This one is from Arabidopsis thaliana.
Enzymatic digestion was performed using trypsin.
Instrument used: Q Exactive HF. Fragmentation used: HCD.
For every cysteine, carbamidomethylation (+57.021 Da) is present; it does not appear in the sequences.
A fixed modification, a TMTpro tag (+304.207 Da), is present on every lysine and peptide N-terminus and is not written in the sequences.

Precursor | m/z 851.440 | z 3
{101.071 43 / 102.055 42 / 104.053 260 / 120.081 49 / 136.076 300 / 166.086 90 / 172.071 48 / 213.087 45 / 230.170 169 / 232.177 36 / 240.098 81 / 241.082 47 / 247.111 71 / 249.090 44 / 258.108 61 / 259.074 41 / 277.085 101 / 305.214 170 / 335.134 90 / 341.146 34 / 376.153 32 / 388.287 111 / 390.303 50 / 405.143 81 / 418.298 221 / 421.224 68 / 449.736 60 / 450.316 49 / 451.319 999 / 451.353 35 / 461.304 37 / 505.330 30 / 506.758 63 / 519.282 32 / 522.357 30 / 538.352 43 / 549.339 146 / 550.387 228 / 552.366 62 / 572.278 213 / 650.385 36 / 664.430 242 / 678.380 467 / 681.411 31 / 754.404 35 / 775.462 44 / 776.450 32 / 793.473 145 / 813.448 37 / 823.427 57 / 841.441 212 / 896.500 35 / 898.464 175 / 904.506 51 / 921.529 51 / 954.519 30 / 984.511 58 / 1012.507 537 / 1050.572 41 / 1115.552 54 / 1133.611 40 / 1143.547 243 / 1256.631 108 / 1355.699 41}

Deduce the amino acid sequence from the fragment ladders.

The precursor's neutral mass is 2551.298 Da, given m/z 851.440 and charge 3+.

y-ion series, C-terminus onward, starting at 19.018 (water plus a proton):
y1 451.319: +432.301 = K(+304.21)
y2 550.387: +99.068 = V
y3 664.430: +114.043 = N
y4 793.473: +129.043 = E
y5 921.529: +128.056 = Q
y6 1050.572: +129.043 = E
From the end of the y ladder to the whole peptide (MH+): 1501.73 = an open gap

b ions, from the N-terminus, starting at a proton (1.007):
b1 418.298: +417.291 = L/I with the terminal +304.21
b2 549.339: +131.041 = M
b3 678.380: +129.041 = E
b4 841.441: +163.061 = Y
b5 898.464: +57.023 = G
b6 1012.507: +114.043 = N
b7 1143.547: +131.040 = M
b8 1256.631: +113.084 = L/I
b9 1355.699: +99.068 = V

Across the two ladders, b 1355.699 to the complement of y 1050.572: 147.04 = M(+15.99)

The match is LMEYGNMLVM[Oxidation]EQENVK (calculated mass 2551.298 Da). Note that the steps do not separate L from I.

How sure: 99%
Ion assignments:
y1: 451.319
y2: 550.387
y3: 664.430
y4: 793.473
y5: 921.529
y6: 1050.572
b1: 418.298
b2: 549.339
b3: 678.380
b4: 841.441
b5: 898.464
b6: 1012.507
b7: 1143.547
b8: 1256.631
b9: 1355.699
y4-H2O: 775.462
y4-NH3: 776.450
y5-NH3: 904.506
y7-CH4SO: 1133.611
b4-H2O: 823.427
a1: 390.303
a3: 650.385
a4: 813.448
a6: 984.511
a7: 1115.552
int(GN): 172.071
int(EQ-H2O): 240.098
int(VM[Oxidation]): 247.111
int(M[Oxidation]E-CO): 249.090
int(EQ): 258.108
int(M[Oxidation]E-H2O): 259.074
int(M[Oxidation]E): 277.085
int(YGN): 335.134
int(VM[Oxidation]E): 376.153
int(M[Oxidation]EQ): 405.143
Imm-Q: 101.071
Imm-E: 102.055
Imm-M: 104.053
Imm-Y: 136.076
tag ion: 305.214